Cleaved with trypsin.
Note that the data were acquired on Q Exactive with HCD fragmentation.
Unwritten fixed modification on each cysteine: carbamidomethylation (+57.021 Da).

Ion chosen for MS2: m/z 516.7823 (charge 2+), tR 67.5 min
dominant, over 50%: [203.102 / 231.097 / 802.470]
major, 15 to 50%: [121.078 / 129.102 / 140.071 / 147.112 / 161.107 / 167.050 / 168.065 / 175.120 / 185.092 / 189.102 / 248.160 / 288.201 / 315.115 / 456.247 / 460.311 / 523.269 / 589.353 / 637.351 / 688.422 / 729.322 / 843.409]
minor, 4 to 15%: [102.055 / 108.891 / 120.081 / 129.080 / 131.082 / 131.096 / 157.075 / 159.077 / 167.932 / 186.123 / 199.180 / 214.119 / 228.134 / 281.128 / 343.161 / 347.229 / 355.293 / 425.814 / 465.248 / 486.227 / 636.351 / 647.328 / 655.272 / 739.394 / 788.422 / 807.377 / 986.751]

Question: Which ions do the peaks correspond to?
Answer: 147.112 -> y1 +K | 248.160 -> y2 +T | 347.229 -> y3 +V | 460.311 -> y4 +L | 589.353 -> y5 +E | 688.422 -> y6 +V | 802.470 -> y7 +N | 231.097 -> b2 +TE | 129.102 -> y1-H2O | 203.102 -> a2 | 343.161 -> int. ENV | 456.247 -> int. NVEL | 102.055 -> immonium E

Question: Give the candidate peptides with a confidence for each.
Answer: TENVELVTK
Confidence: 99%

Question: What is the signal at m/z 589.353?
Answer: The ion observed at m/z 589.353 is y5. It represents the last 5 residues (ELVTK), charge 1+.